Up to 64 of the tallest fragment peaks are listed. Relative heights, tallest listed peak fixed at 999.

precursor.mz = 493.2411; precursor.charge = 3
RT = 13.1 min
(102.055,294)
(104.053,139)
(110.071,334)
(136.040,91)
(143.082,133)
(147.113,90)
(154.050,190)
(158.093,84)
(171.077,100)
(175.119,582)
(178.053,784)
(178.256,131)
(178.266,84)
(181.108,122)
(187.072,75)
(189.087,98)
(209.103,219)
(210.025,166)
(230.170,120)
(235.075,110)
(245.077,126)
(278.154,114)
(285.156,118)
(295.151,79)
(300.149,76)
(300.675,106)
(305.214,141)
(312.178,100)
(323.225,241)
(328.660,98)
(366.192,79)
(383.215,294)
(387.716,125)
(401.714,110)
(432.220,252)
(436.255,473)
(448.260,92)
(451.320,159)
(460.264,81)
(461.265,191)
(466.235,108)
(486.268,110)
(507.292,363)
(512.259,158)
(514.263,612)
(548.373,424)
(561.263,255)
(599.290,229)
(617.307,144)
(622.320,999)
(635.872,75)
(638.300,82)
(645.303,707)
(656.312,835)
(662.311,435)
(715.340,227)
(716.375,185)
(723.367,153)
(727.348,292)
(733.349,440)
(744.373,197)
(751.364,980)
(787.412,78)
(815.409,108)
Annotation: y1 = 175.119, y2 = 312.178, y3 = 383.215, y4 = 512.259, y5 = 599.290, y5++ = 300.149, y6 = 656.312, y6++ = 328.660, y7 = 727.348, b1 = 436.255, b2 = 507.292, b3 = 622.320, b4 = 751.364, y1-NH3 = 158.093, y2-NH3 = 295.151, y3-NH3 = 366.192, y6-H2O = 638.300, b4-H2O = 733.349, a4 = 723.367, internal AH-CO = 181.108, internal AD = 187.072, internal AH = 209.103, internal DE = 245.077, imm. E = 102.055, imm. M = 104.053, imm. H = 110.071, intact tag = 305.214
Sequences that fit:
1) (tmtpro)-MADEAGSEAHR (confidence 0.99)
Elemental formula: C53[13C]7H97N17[15N]2O22S
Calculated monoisotopic mass: 1476.6952 Da
Share of listed intensity explained: 52%
Backbone bonds with an ion: 10 of 10
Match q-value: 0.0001
From protein: Fibrinogen alpha chain (Fga, E9PV24)
Position in protein: 525-535
Order not shown by the fragments: none

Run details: Organism(s): Mus musculus. Conditions of this sample: material: heart. Proteolysis was carried out with trypsin. Instrument: Orbitrap Fusion Lumos; fragmentation: HCD.